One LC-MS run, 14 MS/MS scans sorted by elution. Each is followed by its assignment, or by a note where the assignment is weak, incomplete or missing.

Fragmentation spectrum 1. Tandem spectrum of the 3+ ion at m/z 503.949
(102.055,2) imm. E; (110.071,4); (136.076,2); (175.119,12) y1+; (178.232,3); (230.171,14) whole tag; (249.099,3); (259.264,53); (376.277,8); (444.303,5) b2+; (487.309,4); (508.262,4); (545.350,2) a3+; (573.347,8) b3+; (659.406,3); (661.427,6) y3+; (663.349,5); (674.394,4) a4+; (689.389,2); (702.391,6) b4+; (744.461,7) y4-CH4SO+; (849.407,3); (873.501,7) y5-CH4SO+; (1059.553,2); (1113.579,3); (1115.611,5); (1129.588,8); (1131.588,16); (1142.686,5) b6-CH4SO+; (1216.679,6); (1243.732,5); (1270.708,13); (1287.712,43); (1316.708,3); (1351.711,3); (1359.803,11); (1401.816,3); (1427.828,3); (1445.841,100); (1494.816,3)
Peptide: [TMT6plex]-TLEEM[Oxidation]K[TMT6plex]ER (good)
Stretches of unproven order: T1-L2, K6-E7

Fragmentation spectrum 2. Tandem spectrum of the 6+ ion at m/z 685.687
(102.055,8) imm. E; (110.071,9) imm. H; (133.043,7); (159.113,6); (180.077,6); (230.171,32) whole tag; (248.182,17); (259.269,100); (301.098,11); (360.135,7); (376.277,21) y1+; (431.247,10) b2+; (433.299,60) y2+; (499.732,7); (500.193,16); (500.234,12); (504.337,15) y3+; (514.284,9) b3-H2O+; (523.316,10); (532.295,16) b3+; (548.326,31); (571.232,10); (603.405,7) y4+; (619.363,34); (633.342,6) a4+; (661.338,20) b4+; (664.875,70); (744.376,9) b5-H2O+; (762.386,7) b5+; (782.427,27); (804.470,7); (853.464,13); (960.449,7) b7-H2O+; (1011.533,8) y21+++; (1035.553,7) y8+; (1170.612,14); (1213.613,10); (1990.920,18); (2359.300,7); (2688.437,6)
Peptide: [TMT6plex]-SNTETESVNTETQTHNK[TMT6plex]ENK[TMT6plex]NDTTDVAGK[TMT6plex] (good)
Stretches of unproven order: S1-N2, E6-V8, N9-N21, D22-D25

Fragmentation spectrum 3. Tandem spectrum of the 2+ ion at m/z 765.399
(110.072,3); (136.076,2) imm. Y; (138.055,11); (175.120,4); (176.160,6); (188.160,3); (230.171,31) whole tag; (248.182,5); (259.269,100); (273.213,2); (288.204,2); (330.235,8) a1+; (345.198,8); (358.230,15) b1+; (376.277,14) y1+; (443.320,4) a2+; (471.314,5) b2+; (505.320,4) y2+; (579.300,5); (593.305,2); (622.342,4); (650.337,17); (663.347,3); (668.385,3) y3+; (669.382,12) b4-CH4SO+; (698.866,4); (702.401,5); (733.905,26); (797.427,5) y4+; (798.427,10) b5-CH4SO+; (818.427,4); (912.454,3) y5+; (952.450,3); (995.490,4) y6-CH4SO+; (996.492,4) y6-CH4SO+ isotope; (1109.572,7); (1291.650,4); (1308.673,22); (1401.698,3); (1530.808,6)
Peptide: [TMT6plex]-QLM[Oxidation]DEYEK[TMT6plex] (firm)
Stretches of unproven order: none

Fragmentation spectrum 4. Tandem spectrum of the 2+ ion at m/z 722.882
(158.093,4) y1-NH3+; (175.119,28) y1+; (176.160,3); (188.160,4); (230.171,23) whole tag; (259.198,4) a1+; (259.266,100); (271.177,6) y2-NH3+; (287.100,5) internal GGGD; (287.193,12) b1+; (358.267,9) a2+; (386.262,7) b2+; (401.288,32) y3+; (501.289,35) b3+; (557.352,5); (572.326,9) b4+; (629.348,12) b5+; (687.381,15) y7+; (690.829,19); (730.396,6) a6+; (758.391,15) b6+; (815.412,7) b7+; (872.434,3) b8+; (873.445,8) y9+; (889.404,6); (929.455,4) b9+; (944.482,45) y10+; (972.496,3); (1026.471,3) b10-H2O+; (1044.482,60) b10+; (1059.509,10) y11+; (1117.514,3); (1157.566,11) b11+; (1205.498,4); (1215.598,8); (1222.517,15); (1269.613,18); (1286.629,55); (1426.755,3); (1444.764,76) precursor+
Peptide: [TMT6plex]-GVDAGEGGGDIIR (firm)
Stretches of unproven order: none

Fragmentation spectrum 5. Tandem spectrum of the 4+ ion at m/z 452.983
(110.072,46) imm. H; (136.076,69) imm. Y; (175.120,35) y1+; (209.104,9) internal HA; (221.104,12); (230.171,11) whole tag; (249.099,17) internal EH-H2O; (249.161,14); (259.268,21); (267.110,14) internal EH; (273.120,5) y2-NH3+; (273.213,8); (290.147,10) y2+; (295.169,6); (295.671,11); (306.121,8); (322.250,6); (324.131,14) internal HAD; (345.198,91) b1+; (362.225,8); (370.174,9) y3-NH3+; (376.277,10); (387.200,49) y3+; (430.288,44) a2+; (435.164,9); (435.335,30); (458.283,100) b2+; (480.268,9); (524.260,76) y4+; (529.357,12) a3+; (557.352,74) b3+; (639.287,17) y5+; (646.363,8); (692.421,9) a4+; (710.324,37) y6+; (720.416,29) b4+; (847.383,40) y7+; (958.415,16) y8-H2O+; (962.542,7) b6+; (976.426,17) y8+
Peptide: [TMT6plex]-DIVYIEHADHPDR (firm)
Stretches of unproven order: none

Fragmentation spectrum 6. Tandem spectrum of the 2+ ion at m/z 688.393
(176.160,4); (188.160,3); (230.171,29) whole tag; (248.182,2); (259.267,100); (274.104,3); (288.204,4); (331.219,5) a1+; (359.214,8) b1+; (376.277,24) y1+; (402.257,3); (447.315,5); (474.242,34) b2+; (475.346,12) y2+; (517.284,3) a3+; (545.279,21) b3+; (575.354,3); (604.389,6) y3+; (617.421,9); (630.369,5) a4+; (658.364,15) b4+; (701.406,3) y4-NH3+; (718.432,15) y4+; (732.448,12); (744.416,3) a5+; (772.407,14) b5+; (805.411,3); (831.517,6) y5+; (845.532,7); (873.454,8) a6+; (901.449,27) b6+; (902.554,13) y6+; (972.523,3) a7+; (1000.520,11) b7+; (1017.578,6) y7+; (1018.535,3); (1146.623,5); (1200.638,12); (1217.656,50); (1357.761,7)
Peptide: [TMT6plex]-EDAINEVK[TMT6plex] (firm)
Stretches of unproven order: none

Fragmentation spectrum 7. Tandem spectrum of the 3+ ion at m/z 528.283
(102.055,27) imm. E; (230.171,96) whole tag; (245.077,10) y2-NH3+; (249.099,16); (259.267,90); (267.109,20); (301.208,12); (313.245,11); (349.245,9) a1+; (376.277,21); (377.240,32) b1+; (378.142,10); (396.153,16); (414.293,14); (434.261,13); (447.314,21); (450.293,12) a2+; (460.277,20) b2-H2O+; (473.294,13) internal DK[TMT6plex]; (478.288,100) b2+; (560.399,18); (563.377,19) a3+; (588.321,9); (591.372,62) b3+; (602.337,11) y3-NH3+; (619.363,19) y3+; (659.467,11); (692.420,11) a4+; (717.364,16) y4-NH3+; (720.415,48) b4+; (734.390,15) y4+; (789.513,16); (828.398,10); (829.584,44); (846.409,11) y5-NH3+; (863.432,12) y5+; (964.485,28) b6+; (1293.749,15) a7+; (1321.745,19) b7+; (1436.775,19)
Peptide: [TMT6plex]-FTLEEDK[TMT6plex]NE (firm)
Stretches of unproven order: N8-E9

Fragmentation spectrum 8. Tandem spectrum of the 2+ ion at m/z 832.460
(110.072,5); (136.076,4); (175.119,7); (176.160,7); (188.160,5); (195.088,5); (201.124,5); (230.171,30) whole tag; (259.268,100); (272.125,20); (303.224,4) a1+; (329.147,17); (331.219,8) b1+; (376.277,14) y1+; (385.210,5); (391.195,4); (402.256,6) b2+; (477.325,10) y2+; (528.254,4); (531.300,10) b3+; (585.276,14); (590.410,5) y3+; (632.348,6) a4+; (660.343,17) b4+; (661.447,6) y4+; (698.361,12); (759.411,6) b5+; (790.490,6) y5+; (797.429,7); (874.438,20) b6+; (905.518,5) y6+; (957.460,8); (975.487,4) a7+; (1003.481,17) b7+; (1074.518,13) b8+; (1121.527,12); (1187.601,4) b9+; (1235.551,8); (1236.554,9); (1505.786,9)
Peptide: [TMT6plex]-TAEEVDEALTK[TMT6plex] (firm)
Stretches of unproven order: none

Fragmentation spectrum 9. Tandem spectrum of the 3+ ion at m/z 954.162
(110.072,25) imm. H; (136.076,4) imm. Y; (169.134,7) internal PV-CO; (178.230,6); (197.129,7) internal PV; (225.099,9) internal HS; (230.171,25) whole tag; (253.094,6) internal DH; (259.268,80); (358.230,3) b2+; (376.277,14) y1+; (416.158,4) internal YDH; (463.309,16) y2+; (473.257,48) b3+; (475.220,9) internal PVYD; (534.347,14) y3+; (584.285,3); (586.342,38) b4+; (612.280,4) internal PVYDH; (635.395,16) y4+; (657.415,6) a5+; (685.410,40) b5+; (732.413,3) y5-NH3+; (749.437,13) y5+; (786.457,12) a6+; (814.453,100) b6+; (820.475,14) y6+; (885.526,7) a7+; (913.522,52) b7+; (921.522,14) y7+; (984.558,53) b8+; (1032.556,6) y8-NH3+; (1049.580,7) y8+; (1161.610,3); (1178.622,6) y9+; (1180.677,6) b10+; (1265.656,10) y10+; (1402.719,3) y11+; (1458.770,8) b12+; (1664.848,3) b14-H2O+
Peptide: [TMT6plex]-GADLVEVAPVYDHSEQTANTASK[TMT6plex] (firm)
Stretches of unproven order: G1-A2, P9-V10, Y11-D12

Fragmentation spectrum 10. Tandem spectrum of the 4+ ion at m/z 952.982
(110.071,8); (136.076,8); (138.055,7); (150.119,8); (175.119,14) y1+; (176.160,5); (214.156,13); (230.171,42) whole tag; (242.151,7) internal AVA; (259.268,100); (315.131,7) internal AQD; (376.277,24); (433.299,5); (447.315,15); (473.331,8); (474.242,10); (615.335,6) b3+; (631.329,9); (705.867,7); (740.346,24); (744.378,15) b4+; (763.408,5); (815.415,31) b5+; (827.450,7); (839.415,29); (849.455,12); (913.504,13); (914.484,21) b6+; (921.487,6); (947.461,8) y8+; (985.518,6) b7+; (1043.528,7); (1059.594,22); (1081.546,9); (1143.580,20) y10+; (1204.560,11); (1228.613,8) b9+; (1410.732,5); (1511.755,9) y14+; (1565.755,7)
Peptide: [TMT6plex]-QQEEAVAQDVLQEDQK[TMT6plex]PAAEPVSQQTQEAR (good)
Stretches of unproven order: Q1-E3, Q8-D9, V10-K16, P17-E20, P21-V22, S23-A29

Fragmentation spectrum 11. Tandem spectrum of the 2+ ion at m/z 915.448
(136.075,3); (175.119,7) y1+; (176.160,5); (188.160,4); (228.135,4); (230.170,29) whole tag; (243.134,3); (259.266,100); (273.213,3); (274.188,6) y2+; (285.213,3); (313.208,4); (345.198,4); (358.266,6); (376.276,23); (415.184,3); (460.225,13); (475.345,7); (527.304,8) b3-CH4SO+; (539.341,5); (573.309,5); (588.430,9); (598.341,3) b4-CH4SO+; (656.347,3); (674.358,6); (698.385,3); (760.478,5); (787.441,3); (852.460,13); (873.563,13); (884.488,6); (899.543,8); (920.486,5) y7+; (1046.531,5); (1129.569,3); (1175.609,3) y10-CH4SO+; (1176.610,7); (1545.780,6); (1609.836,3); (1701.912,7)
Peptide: [TMT6plex]-M[Oxidation]VDAM[Oxidation]TFEQIEVR (good)
Stretches of unproven order: M1-T6, F7-E11

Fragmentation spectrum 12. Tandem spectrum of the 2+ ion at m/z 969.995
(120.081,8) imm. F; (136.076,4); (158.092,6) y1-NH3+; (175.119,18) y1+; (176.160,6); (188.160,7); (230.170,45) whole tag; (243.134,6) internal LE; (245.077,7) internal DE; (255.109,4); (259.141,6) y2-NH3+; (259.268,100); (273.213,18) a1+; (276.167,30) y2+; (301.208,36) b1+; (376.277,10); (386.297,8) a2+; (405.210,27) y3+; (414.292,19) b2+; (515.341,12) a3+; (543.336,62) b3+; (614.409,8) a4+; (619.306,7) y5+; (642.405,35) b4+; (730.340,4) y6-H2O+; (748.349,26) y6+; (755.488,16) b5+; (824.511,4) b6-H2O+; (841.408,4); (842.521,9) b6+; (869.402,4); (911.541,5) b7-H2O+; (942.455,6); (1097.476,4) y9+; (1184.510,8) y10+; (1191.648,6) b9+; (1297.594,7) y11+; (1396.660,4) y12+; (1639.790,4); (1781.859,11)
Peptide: [TMT6plex]-ALEVISSFDEVDETR (firm)
Stretches of unproven order: S7-D9, V11-D12

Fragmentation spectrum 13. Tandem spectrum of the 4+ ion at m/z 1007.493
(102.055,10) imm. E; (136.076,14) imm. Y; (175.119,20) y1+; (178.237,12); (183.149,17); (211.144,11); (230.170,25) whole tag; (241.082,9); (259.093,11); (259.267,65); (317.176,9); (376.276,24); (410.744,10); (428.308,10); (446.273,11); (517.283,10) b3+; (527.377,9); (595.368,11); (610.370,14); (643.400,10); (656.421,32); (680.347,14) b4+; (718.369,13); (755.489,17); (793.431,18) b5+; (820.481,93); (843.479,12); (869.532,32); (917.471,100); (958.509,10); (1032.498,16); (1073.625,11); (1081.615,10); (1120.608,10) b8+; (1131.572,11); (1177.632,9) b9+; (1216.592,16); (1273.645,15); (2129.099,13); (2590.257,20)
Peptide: [TMT6plex]-TADYIVDLGPEGGAGGGTIVASGTPEEITEVEESYTGR (tentative)

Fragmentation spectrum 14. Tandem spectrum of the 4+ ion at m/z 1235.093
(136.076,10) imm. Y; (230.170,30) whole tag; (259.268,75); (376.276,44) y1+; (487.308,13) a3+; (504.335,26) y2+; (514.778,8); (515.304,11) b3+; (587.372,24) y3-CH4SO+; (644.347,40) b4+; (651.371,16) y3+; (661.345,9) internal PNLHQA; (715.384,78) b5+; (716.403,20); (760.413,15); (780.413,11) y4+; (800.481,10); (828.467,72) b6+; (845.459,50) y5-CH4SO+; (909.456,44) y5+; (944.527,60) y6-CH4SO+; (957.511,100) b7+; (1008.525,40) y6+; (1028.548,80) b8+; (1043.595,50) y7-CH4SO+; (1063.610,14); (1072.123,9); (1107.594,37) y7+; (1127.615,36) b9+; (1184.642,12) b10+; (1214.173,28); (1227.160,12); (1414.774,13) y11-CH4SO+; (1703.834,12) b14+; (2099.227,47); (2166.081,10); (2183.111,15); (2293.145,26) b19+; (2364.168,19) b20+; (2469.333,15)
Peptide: [TMT6plex]-EGVEAIEAVGQEFDPNLHQAVM[Oxidation]QAEDENYGSNIVVEEM[Oxidation]QK[TMT6plex] (good)
Stretches of unproven order: E1-V3, Q11-D14, P15-Q19, V21-I33

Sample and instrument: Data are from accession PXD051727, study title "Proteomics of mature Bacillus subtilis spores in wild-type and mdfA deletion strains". The sample analysed here came from Bacillus subtilis PY79. The sample: strain: PY79; material: mature spores; extract: high pH reversed-phase peptide fraction; fraction: 1. Proteins were cut into peptides with trypsin. Data were collected on Orbitrap Fusion.